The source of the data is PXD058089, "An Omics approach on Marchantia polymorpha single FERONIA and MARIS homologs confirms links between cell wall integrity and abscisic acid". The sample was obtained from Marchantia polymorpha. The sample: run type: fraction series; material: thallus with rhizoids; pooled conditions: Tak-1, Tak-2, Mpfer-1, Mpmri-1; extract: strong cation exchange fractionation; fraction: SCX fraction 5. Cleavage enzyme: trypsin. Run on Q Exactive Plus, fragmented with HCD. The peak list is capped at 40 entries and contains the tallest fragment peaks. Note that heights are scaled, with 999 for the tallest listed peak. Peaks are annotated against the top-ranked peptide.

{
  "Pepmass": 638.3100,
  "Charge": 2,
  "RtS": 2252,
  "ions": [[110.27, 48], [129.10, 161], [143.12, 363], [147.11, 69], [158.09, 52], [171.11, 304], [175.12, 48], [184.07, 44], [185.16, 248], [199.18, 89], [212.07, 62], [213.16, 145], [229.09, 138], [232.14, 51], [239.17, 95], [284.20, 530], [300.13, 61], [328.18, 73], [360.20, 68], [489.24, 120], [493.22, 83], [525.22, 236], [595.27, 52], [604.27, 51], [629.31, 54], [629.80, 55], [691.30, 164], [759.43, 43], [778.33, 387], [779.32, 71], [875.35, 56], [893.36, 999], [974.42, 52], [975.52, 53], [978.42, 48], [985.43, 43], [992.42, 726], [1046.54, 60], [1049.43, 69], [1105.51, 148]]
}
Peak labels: {"175.12": "y1+", "232.14": "y2+", "360.20": "y3+", "489.24": "y4+", "604.27": "y5+", "691.30": "y6+", "778.33": "y7+", "893.36": "y8+", "992.42": "y9+", "1105.51": "y10+", "171.11": "b2+", "284.20": "b3+", "158.09": "y1-NH3+", "875.35": "y8-H2O+", "974.42": "y9-H2O+", "143.12": "a2+", "629.80": "p-NH3++", "185.16": "internal IV-CO", "213.16": "internal IV", "328.18": "internal IVD"}
Matches:
  GIIVDSSDEQGR	high
Mods: none
Elemental formula: C51H86N16O22
Intensity explained: 75%
Bond coverage: 10 of 11
Protein match: Uncharacterized protein (AXG93_3256s1460, A0A176VIY5)
Measured neutral mass: 1274.605 Da
Order taken from the database: G1-I2